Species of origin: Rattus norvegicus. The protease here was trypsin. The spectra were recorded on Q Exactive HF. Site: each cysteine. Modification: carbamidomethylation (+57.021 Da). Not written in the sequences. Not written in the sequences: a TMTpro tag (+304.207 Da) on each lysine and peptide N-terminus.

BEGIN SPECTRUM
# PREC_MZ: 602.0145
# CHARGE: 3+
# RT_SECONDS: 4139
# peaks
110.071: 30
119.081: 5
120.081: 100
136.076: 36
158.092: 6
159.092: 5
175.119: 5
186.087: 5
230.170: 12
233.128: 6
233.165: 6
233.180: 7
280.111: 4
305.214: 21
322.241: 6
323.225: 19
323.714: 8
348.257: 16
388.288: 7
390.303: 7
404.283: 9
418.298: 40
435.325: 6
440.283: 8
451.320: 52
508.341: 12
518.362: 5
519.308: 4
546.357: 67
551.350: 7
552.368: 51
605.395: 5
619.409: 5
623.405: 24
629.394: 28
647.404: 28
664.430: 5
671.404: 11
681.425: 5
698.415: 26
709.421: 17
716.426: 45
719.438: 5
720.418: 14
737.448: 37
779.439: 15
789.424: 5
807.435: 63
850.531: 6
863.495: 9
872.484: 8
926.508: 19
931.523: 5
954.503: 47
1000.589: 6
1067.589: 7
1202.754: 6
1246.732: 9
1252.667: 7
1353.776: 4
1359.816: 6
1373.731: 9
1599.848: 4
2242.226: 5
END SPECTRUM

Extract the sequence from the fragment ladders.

The precursor has m/z 602.0145 and charge 3+, which gives a neutral mass of 1803.022 Da.

Start at 19.018 (water plus a proton) and follow the y series from the C-terminus:
y1 451.320: +432.302 = K(+304.21)
y2 552.368: +101.048 = T
y3 623.405: +71.037 = A
y4 737.448: +114.043 = N
y5 850.531: +113.083 = L/I
Last y ion to whole peptide (MH+): 953.50 = an unread stretch

b series from the N-terminal end, starting value H+ (1.007):
b1 418.298: +417.291 = L/I with the terminal +304.21
b2 546.357: +128.059 = Q
b3 647.404: +101.047 = T
b4 807.435: +160.031 = C(+57.02)
b5 954.503: +147.068 = F
b6 1067.589: +113.086 = L/I
b8 1252.667: +185.078 = a gap consistent with A + N, or G + Q
Remainder from the last b ion to MH+ minus water: 533.35 = a gap consistent with K(+304.21) + T

It matches LQTCFINATK, which is 1803.021 Da by calculation. Telling L from I takes more than these masses.

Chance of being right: 99%
Matched peaks:
mz,ion
120.081,immonium F
546.357,b2
807.435,b4
451.320,y1
552.368,y2
954.503,b5
418.298,b1
737.448,y4
629.394,b3-H2O
647.404,b3
623.405,y3
305.214,tag ion
926.508,a5
779.439,a4
720.418,y4-NH3
390.303,a1
1252.667,b8
1067.589,b6
850.531,y5
158.092,int NA-CO
518.362,a2
186.087,int NA
789.424,b4-H2O
619.409,a3
719.438,y4-H2O
605.395,y3-H2O